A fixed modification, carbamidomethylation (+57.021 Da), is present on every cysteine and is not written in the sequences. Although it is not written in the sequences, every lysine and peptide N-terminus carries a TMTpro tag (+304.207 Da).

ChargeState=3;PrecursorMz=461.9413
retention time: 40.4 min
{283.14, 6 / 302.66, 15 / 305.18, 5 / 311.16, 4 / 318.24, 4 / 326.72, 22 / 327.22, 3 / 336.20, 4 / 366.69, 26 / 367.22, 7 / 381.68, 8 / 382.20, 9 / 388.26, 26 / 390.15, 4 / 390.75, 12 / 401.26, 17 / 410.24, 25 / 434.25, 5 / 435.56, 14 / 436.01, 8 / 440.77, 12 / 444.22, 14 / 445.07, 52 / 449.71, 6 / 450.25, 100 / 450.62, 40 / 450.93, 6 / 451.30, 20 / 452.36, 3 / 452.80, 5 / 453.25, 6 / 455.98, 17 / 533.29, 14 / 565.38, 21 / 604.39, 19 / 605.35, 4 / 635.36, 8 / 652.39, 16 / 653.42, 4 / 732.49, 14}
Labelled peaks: 326.72 [y(3)^2] | 366.69 [b(4)^2] | 390.75 [y(4)^2] | 401.26 [b(5)-H2O^2] | 410.24 [b(5)^2] | 434.25 [b(1)] | 451.30 [y(1)] | 452.36 [y(1)+i] | 455.98 [prec-H2O^3] | 533.29 [b(2)] | 565.38 [y(2)] | 604.39 [b(3)] | 605.35 [b(3)+i] | 635.36 [y(3)-NH3] | 652.39 [y(3)] | 653.42 [y(3)+i] | 732.49 [b(4)]
Hits:
- EVAQSNK | almost certain
PTMs: only the fixed ones
Intensity explained: 41%
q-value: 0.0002

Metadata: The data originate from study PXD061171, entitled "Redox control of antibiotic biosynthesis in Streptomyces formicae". This sample is of Streptomyces formicae origin. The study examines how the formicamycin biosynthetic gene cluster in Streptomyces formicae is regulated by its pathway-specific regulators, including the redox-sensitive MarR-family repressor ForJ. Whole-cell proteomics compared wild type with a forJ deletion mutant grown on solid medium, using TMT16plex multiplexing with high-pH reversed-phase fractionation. Experimental condition: material: whole-cell biomass; medium: SFM agar; time: 5 days growth. Protease for the digest: trypsin. For these measurements the instrument was Orbitrap Eclipse and fragmentation was done by CID. Fragment m/z values are accurate only to about 0.5.